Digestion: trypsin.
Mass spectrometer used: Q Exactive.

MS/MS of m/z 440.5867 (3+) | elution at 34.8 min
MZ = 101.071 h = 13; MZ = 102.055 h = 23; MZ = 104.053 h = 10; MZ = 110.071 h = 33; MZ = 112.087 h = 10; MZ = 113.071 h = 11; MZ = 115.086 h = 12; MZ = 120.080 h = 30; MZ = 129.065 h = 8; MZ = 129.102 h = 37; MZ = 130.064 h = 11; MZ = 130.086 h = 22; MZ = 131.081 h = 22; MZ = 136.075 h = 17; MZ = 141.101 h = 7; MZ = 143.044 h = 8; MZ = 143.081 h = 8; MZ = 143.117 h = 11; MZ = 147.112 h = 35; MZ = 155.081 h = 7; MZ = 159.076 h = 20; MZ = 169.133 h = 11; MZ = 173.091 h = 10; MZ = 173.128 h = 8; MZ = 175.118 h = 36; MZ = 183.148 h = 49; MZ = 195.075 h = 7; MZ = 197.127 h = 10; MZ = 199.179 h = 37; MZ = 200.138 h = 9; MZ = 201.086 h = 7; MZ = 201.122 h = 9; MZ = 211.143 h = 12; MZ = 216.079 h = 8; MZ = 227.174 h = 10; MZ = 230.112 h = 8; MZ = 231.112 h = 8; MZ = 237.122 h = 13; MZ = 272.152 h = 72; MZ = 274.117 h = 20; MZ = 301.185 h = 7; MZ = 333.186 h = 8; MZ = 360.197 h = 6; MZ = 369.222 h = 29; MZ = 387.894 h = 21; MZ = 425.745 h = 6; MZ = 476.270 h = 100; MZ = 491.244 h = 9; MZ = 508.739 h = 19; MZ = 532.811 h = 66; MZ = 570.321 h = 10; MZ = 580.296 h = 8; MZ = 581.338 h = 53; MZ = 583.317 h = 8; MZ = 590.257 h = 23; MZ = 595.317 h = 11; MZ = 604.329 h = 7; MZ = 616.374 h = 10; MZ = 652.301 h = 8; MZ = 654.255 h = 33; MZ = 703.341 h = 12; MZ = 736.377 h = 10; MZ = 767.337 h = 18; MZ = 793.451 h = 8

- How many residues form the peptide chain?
  12 residues long.

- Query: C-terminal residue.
  Arginine, written R.

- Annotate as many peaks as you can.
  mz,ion
175.12,y1+ +R
369.22,y3+ +PP
595.32,y5+ +PE
425.75,y7++ +VR
532.81,y9++ +IT
581.34,y10++ +P
387.89,y10+++
159.08,b2+ +AS
131.08,a2+
102.06,imm E
112.09,imm R-NH3

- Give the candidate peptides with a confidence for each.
  ASPITVRPEPPR - 0.99